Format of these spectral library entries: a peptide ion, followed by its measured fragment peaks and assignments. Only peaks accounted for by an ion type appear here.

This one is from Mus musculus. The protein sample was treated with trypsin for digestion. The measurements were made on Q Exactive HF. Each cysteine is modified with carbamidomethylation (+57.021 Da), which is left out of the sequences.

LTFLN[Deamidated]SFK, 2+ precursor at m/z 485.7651
120.081 = 85 = immonium F
129.102 = 24 = y1-H2O
130.086 = 21 = y1-NH3
147.112 = 27 = y1
187.144 = 99 = a2
197.128 = 24 = b2-H2O
215.138 = 47 = b2
294.180 = 28 = y2
344.195 = 9 = b3-H2O
381.212 = 64 = y3
496.239 = 100 = y4
609.324 = 60 = y5
756.392 = 74 = y6
857.438 = 39 = y7
Probability correct: 0.99